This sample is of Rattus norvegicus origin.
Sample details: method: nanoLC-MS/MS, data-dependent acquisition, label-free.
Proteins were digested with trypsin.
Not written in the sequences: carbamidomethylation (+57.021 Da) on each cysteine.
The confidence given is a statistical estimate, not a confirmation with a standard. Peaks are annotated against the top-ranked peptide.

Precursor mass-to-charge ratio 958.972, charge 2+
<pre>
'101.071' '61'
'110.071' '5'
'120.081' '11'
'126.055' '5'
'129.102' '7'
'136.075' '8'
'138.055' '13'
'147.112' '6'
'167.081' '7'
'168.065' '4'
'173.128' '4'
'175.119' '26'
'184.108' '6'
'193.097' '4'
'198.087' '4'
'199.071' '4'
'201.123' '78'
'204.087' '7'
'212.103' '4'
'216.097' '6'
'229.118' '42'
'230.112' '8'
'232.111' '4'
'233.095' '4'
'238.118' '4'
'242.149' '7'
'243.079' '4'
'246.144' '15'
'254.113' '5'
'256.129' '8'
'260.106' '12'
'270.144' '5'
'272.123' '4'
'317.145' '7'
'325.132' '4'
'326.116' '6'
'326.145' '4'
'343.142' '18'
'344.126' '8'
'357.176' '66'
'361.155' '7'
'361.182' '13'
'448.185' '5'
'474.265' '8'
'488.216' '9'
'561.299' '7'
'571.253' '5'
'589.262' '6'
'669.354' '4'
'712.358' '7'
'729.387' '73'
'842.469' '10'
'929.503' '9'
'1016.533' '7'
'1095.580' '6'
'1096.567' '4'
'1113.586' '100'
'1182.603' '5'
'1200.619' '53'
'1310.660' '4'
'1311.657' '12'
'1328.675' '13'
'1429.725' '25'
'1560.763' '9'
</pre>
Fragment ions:
175.119	y1+ +R
361.182	y3+ +GE
474.265	y4+ +L
561.299	y5+ +S
729.387	y7+ +PA
842.469	y8+ +L
929.503	y9+ +S
1016.533	y10+ +S
1113.586	y11+ +P
1200.619	y12+ +S
1328.675	y13+ +Q
1429.725	y14+ +T
1560.763	y15+ +M
229.118	b2+ +DI
357.176	b3+ +Q
488.216	b4+ +M
589.262	b5+ +T
712.358	y7-NH3+
1095.580	y11-H2O+
1096.567	y11-NH3+
1182.603	y12-H2O+
1310.660	y13-H2O+
1311.657	y13-NH3+
571.253	b5-H2O+
201.123	a2+
198.087	internal QS-H2O
212.103	internal TQ-H2O
216.097	internal QS
230.112	internal TQ
232.111	internal QM-CO
233.095	internal MT
238.118	internal PAS-H2O
242.149	internal IQ
254.113	internal SPS-H2O
256.129	internal PAS
260.106	internal QM
272.123	internal SPS
317.145	internal TQS
343.142	internal QMT-H2O
361.155	internal QMT
448.185	internal MTQS
101.071	imm(Q)
Candidate: DIQMTQSPSSLPASLGER
Confidence: 99%
Molecular formula: C79H133N23O30S; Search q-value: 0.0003; Protein match: Ig-like domain-containing protein (ENSRNOG00000066082, A0A8I5ZXY4); Measured neutral mass: 1915.929 Da; Peptide ends: one end was not made by the enzyme; Residues the ladder does not order: D1-I2, P12-A13, G16-E17